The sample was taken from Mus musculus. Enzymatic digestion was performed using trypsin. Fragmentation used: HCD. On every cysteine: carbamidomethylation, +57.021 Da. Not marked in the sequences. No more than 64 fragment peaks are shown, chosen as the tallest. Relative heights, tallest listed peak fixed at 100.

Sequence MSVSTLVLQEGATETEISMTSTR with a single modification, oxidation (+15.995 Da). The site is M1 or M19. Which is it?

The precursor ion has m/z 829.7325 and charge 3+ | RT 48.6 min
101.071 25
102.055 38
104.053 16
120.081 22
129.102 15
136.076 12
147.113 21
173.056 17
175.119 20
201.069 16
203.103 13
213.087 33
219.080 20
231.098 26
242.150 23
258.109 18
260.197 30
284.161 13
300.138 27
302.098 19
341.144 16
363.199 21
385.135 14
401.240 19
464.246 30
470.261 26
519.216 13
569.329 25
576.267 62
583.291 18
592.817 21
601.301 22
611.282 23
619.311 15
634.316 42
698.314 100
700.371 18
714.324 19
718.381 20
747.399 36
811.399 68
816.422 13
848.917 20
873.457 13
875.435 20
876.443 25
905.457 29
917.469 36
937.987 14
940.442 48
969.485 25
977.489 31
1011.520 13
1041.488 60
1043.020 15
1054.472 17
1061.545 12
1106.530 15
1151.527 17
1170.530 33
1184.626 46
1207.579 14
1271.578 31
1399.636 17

The modification is located at M19, i.e. MSVSTLVLQEGATETEISM[Oxidation]TSTR. Localization to M19 is in line with y(6) at 698.314, y(7) at 811.399 and y(9) at 1041.488; localization to M1 is not.

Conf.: fairly confident
Annotation: immonium Q at 101.071; immonium E at 102.055; immonium M at 104.053; y(1) at 175.119; b(2)-H2O at 201.069; b(2) at 219.080; internal-EGA at 258.109; b(3)-H2O at 300.138; y(6)-NH3++ at 341.144; y(3) at 363.199; internal-VSTL at 401.240; y(4) at 464.246; internal-VLQE at 470.261; b(6)-H2O at 601.301; y(5) at 611.282; b(6) at 619.311; y(6)-CH4SO at 634.316; y(6) at 698.314; b(7)-H2O at 700.371; b(7) at 718.381; y(7)-CH4SO at 747.399; y(7) at 811.399; y(8)-CH4SO at 876.443; y(8) at 940.442; y(9)-CH4SO at 977.489; y(9) at 1041.488; y(10)-CH4SO at 1106.530; y(10) at 1170.530; y(11)-CH4SO at 1207.579; y(11) at 1271.578; y(13) at 1399.636